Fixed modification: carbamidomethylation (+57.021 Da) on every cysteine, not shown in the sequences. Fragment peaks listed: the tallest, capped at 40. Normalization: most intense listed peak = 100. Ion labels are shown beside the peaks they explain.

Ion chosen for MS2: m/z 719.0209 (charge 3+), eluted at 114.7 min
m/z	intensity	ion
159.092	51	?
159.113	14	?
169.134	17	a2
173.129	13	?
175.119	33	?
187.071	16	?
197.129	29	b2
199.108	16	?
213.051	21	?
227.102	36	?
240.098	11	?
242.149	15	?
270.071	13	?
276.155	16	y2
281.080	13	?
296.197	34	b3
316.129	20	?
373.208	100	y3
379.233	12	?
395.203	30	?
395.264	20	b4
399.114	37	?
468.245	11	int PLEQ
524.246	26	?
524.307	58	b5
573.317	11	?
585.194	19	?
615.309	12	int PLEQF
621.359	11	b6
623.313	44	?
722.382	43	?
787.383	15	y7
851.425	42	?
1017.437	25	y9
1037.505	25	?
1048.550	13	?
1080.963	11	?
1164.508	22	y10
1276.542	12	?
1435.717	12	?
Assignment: PVVVEPLEQFDDEDGLPEK
Probability correct: 0.99
Not ruled out: none in contention
Elemental formula: C96H147N21O35
Theoretical neutral mass: 2154.0368 Da
Explained intensity: 38%
Protein's organism: Dicentrarchus labrax
Neutral mass: 2154.041 Da
Order not shown by the fragments: P1-V2, L7-Q9, E13-L16, E18-K19

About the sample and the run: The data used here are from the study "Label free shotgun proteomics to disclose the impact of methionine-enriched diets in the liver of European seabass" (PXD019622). Sample species: Dicentrarchus labrax. The sample: material: liver; time: 85 days of feeding. enzyme=trypsin. Spectrometer: Q Exactive.